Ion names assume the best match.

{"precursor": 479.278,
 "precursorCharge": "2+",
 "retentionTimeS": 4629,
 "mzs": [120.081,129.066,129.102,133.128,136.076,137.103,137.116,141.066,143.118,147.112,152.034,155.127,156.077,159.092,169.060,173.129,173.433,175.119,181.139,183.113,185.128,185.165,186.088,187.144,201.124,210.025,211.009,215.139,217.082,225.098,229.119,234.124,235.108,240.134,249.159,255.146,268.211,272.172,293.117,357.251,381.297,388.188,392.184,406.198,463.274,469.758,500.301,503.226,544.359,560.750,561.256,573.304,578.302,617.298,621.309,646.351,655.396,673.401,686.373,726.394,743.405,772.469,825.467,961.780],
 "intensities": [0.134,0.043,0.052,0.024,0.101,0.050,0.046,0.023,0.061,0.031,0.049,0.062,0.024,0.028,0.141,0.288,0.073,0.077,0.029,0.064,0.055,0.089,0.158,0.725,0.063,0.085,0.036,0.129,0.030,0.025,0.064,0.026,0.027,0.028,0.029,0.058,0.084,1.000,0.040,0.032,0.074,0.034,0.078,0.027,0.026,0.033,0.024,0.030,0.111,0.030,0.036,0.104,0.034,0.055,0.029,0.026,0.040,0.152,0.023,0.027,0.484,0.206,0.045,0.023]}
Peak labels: 136.076 immonium Y, 137.116 y1-H2O, 155.127 y1, 169.060 b2-NH3, 186.088 b2, 268.211 y2, 381.297 y3, 544.359 y4, 655.396 y5-H2O, 673.401 y5, 772.469 y6
Sequences that fit:
  GQVEYLLK(+8.01) - 0.99
PTMs: a heavy SILAC label on K8; Molecular formula: C38[13C]6H72N8[15N]2O13; Matched intensity: 20%; Organism: Homo sapiens; Observed mass: 956.541 Da; Stretches of unproven order: G1-Q2

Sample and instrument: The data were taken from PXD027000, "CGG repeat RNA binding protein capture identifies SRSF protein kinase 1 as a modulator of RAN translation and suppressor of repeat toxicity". The sample is from Homo sapiens. Sample details: strain: HEK293T; material: cells; extract: FLAG pull-down of PP7-tagged RNA. The protease used was trypsin. The instrument was Orbitrap Fusion, and the fragmentation method was HCD.